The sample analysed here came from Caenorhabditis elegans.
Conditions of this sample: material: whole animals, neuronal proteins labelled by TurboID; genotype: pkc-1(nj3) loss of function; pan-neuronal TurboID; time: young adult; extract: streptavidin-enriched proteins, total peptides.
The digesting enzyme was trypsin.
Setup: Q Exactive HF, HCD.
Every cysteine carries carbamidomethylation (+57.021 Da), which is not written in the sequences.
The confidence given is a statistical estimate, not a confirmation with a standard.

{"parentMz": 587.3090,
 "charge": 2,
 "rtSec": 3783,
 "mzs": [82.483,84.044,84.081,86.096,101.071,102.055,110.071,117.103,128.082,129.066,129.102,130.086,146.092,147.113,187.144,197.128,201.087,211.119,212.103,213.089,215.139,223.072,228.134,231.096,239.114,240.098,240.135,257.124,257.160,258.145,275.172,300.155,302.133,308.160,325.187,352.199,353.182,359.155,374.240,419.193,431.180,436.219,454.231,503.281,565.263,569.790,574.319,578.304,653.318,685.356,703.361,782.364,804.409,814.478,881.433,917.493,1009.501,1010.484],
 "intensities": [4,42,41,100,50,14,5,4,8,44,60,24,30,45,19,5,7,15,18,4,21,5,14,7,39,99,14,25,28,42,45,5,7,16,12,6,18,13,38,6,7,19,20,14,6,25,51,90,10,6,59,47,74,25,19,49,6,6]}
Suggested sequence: QQLTEAEVQK - 99%
Elemental formula: C49H84N14O19; Monoisotopic mass: 1172.6037 Da; Precursor mass error: -0.2 ppm; Intensity explained: 82%; Species: Caenorhabditis elegans; Precursor neutral mass: 1172.603 Da; Order not fixed by the main ion series: none
Fragment assignments: 147.11 y1 +K, 275.17 y2 +Q, 374.24 y3 +V, 503.28 y4 +E, 574.32 y5 +A, 703.36 y6 +E, 804.41 y7 +T, 917.49 y8 +L, 257.12 b2 +QQ, 129.10 y1-H2O, 130.09 y1-NH3, 257.16 y2-H2O, 258.15 y2-NH3, 685.36 y6-H2O, 239.11 b2-H2O, 240.10 b2-NH3, 352.20 b3-H2O, 353.18 b3-NH3, 454.23 b4-NH3, 653.32 b6-H2O, 782.36 b7-H2O, 881.43 b8-H2O, 1009.50 b9-H2O, 1010.48 b9-NH3, 101.07 a1, 578.30 precursor-H2O^2+, 187.14 LT-CO internal, 197.13 LT-H2O internal, 201.09 EA internal, 213.09 TE-H2O internal, 215.14 LT internal, 228.13 VQ internal, 231.10 TE internal, 300.16 AEV internal, 302.13 TEA internal, 431.18 TEAE internal, 84.04 immonium E-H2O, 84.08 immonium K-NH3, 86.10 immonium L/I, 102.06 immonium E